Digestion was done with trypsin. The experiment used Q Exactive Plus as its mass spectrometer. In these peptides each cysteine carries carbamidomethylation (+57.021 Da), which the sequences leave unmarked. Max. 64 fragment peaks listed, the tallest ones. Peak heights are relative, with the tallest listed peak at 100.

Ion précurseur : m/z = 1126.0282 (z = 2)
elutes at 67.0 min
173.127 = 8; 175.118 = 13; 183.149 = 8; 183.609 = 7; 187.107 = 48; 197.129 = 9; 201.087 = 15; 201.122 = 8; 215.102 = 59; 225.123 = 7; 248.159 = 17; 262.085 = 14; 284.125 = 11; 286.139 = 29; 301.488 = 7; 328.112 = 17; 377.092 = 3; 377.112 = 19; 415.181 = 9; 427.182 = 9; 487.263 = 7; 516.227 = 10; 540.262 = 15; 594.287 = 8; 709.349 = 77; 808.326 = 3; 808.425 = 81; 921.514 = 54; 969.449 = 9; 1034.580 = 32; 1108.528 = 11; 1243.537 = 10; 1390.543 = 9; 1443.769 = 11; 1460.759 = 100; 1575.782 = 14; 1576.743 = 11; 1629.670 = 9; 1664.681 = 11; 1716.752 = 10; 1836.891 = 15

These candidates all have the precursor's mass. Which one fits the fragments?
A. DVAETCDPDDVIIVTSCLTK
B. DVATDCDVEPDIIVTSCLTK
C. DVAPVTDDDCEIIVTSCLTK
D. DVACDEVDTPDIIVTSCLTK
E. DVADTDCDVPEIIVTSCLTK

DVAETCDPDDVIIVTSCLTK, option A. Number of matched b and y ions: 11 for A, 7 for B, 7 for C, 7 for D and 7 for E.

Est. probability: 99%
Interpreted peaks:
y2+ +TK: 248.159
y6+: 709.349
y7+ +V: 808.425
y8+ +I: 921.514
y9+ +I: 1034.580
y13+: 1460.759
y14+ +D: 1575.782
b2+ +DV: 215.102
b3+ +A: 286.139
b4+ +E: 415.181
b5+ +T: 516.227
a2+: 187.107
VT-CO internal: 173.127
AE internal: 201.087
VT internal: 201.122
TC internal: 262.085
DPD internal: 328.112
TCD internal: 377.112
PDDV internal: 427.182
PDDVI internal: 540.262